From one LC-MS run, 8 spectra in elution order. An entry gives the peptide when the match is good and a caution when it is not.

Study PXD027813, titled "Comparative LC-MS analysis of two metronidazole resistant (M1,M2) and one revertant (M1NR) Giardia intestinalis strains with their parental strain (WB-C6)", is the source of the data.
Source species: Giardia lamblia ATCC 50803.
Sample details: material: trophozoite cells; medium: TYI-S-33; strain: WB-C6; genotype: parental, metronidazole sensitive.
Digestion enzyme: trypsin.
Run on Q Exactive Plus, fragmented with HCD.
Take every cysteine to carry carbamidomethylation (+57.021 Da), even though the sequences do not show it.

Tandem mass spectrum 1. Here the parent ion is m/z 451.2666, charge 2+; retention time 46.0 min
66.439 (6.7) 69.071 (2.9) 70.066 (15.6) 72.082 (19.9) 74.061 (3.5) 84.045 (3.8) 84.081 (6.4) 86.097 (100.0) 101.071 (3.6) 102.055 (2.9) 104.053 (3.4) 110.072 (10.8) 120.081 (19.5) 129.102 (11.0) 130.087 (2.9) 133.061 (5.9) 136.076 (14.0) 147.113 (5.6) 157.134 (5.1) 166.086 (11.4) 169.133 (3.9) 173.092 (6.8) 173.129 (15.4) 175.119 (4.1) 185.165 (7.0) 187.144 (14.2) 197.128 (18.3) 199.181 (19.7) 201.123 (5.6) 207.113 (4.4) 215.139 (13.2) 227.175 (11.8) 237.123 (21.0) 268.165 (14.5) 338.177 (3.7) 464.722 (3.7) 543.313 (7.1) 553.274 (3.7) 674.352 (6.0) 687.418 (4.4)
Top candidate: ILMPVEAK as its M+1 isotope
Chance of being right: 50%
Alternatives: other (prob. 50%)
Peak labels: 70.07 imm P; 72.08 imm V; 84.05 imm E-H2O; 84.08 imm K-NH3; 86.10 imm L/I; 102.06 imm E; 104.05 imm M; 129.10 y1-H2O+; 130.09 y1-NH3+; 147.11 y1+; 169.13 internal-PV-CO; 197.13 internal-PV; 199.18 a2+; 201.12 y2-NH3+; 227.18 b2+; 543.31 y5+; 674.35 y6+

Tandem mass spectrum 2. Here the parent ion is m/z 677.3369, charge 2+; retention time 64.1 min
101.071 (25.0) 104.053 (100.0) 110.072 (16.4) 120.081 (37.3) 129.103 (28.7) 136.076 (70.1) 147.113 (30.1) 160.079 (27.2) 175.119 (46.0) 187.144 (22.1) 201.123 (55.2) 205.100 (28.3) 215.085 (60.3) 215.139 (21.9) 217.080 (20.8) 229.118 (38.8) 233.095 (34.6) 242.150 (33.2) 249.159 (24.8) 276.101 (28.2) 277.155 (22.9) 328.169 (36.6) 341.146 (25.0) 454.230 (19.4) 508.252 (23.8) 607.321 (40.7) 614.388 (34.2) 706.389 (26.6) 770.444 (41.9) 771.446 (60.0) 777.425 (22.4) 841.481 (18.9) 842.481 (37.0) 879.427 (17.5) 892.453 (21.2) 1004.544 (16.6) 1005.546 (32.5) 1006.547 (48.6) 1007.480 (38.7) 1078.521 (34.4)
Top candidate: EVLMDQAM(+15.99)ASLK as its M+2 isotope
Chance of being right: 40%
Alternatives: other (prob. 60%)
Peak labels: 101.07 imm Q; 104.05 imm M; 129.10 y1-H2O+; 147.11 y1+; 201.12 a2+; 229.12 b2+; 879.43 y8+

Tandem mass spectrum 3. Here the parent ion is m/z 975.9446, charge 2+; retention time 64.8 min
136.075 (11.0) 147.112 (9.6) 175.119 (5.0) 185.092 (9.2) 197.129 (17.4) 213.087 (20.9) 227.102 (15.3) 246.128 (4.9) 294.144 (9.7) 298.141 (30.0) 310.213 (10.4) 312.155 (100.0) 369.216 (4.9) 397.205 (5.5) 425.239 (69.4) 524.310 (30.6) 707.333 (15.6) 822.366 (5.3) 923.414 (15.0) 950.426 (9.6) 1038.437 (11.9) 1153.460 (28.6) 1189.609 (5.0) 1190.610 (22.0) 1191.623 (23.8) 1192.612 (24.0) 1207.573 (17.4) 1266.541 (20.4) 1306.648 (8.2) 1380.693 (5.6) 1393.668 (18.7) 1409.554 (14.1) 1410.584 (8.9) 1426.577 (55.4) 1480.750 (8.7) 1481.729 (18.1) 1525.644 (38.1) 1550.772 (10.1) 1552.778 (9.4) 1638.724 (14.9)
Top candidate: DPVLVCLDDTDNGNTSSK as its M+1 isotope
Chance of being right: 99%
Alternatives: -
Chemical formula: C78H128N22O34S
Calculated mass: 1948.8684 Da
Bond coverage: 11 of 17
Residues the ladder does not order: D1-P2, N12-S17
Peak labels: 147.11 y1+; 185.09 a2+; 197.13 internal-PV; 213.09 b2+; 294.14 b3-H2O+; 310.21 internal-PVL; 312.16 b3+; 425.24 b4+; 524.31 b5+; 707.33 y7+; 822.37 y8+; 923.41 y9+; 1038.44 y10+; 1153.46 y11+; 1266.54 y12+; 1409.55 y13-NH3+; 1426.58 y13+; 1525.64 y14+; 1638.72 y15+

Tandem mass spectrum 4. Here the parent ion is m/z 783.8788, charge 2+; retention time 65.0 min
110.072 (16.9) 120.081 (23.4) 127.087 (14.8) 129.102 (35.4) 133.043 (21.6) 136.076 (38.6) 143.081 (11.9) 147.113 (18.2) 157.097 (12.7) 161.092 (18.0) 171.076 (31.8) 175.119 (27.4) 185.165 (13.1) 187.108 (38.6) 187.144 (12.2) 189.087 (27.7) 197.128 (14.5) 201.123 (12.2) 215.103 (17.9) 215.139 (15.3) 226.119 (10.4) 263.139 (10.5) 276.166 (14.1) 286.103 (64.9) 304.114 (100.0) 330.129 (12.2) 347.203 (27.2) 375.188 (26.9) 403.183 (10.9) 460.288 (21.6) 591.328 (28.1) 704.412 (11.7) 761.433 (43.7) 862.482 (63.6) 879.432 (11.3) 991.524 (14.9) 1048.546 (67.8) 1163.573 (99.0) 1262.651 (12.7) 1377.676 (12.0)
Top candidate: STDVDGETGLMLATR as its M+1 isotope
Chance of being right: 99%
Alternatives: -
Chemical formula: C63H108N18O26S
Calculated mass: 1564.7403 Da
Bond coverage: 13 of 14
Residues the ladder does not order: S1-T2
Peak labels: 161.09 a2+; 171.08 b2-H2O+; 175.12 y1+; 187.11 internal-DV-CO; 189.09 b2+; 215.10 internal-DV; 276.17 y2+; 286.10 b3-H2O+; 304.11 b3+; 330.13 internal-DVD; 347.20 y3+; 375.19 a4+; 403.18 b4+; 460.29 y4+; 591.33 y5+; 704.41 y6+; 761.43 y7+; 862.48 y8+; 991.52 y9+; 1048.55 y10+; 1163.57 y11+; 1262.65 y12+; 1377.68 y13+

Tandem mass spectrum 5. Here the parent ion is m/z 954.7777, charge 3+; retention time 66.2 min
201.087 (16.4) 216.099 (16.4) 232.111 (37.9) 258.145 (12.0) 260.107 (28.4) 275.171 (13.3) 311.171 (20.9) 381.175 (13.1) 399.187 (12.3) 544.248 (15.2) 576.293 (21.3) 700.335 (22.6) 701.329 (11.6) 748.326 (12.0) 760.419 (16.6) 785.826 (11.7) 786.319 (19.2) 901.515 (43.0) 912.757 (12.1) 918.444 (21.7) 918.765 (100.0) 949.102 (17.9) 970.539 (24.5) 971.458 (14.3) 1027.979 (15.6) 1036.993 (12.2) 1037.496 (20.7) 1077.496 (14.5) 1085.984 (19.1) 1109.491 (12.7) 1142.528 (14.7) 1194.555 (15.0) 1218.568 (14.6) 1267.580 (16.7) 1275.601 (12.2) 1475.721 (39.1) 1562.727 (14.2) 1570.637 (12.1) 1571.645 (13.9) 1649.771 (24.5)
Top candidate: QSISYINDNEANTESKS(+79.97)PSAGTSILR
Chance of being right: 85%
Alternatives: other (prob. 15%)
Chemical formula: C115H189N34O49P
Calculated mass: 2861.3080 Da
Bond coverage: 6 of 25
Residues the ladder does not order: Q1-S2, S4-Y5, N7-D8, N9-S17, P18-R26
Peak labels: 216.10 b2+; 311.17 b3-H2O+; 399.19 b4-NH3+; 901.52 y9+; 949.10 parent-NH3+++; 970.54 y10-H3PO4+; 971.46 y18++; 1036.99 y20-H3PO4++; 1037.50 y20-H3PO4++ 13C; 1085.98 y20++; 1142.53 y21++; 1267.58 y23++

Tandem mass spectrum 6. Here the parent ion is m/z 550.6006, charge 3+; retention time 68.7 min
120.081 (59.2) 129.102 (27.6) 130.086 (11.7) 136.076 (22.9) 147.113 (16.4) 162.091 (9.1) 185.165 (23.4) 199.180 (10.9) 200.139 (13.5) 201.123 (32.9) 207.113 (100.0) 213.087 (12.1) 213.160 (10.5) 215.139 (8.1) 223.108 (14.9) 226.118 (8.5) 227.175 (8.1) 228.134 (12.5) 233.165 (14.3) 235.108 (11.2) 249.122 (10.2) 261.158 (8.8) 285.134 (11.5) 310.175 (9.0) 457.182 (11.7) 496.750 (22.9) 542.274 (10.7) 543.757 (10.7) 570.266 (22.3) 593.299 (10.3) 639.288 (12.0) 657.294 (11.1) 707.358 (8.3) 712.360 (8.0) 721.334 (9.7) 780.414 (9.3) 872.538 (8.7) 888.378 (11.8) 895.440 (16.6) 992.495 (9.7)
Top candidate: HFDGLSPDEVELYK as its M+1 isotope
Chance of being right: 99%
Alternatives: -
Chemical formula: C75H109N17O25
Calculated mass: 1647.7781 Da
Bond coverage: 8 of 13
Residues the ladder does not order: H1-F2, D3-G4, E9-L12
Peak labels: 120.08 imm F; 129.10 y1-H2O+; 130.09 y1-NH3+; 136.08 imm Y; 147.11 y1+; 285.13 b2+; 310.18 y2+; 457.18 b4+; 496.75 y8++; 542.27 a5+; 570.27 b5+; 639.29 b6-H2O+; 657.29 b6+; 780.41 y6+; 895.44 y7+; 992.50 y8+

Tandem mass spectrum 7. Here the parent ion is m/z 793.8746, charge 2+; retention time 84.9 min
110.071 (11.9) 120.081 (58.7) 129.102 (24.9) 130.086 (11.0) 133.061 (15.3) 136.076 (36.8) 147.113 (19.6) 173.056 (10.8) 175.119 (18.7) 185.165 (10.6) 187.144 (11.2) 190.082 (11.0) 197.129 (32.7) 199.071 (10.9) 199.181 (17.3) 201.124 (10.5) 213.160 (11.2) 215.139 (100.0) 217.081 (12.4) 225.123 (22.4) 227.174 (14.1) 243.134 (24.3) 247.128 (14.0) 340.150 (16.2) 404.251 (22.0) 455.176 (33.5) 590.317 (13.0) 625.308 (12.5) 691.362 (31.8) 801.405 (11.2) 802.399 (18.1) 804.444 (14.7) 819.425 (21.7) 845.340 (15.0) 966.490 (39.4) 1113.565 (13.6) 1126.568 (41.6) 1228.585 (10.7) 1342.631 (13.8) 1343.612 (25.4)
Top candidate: EIDDFFQTADSGLK as its M+1 isotope
Chance of being right: 99%
Alternatives: -
Chemical formula: C70H104N16O26
Calculated mass: 1584.7308 Da
Bond coverage: 9 of 13
Residues the ladder does not order: E1-I2, A9-D10, S11-L13
Peak labels: 120.08 imm F; 129.10 y1-H2O+; 130.09 y1-NH3+; 147.11 y1+; 215.14 a2+; 225.12 b2-H2O+; 243.13 b2+; 340.15 b3-H2O+; 404.25 y4+; 455.18 b4-H2O+; 590.32 y6+; 691.36 y7+; 801.41 y8-H2O+; 802.40 y8-NH3+; 819.43 y8+; 966.49 y9+; 1113.57 y10+; 1228.59 y11+; 1343.61 y12+

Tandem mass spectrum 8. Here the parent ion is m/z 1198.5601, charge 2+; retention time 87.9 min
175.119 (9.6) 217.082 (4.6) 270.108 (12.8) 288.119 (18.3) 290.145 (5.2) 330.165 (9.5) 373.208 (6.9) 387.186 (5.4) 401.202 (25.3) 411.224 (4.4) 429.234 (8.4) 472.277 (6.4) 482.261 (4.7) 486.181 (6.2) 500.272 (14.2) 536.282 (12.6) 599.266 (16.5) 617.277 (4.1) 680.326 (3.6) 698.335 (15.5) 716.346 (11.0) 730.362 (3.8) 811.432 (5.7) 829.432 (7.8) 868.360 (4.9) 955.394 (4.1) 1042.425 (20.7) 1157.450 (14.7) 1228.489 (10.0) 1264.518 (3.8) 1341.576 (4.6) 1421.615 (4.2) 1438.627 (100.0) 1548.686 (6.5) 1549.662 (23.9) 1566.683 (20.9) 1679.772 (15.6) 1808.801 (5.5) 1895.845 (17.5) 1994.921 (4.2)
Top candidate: ASEIVSEIQPLADSSGCDFVDR as its M+1 isotope
Chance of being right: 99%
Alternatives: -
Chemical formula: C100H159N27O39S
Calculated mass: 2394.1009 Da
Bond coverage: 16 of 21
Residues the ladder does not order: A1-E3, G16-D18, F19-V20
Peak labels: 175.12 y1+; 217.08 internal-SE; 270.11 b3-H2O+; 288.12 b3+; 290.15 y2+; 330.17 internal-SEI; 373.21 a4+; 387.19 internal-LADS; 401.20 b4+; 429.23 internal-SEIV; 472.28 a5+; 482.26 b5-H2O+; 500.27 b5+; 536.28 y4+; 698.34 b7-H2O+; 716.35 b7+; 829.43 b8+; 868.36 y7+; 955.39 y8+; 1042.43 y9+; 1157.45 y10+; 1228.49 y11+; 1341.58 y12+; 1438.63 y13+; 1548.69 y14-H2O+; 1549.66 y14-NH3+; 1566.68 y14+; 1679.77 y15+; 1808.80 y16+; 1895.85 y17+; 1994.92 y18+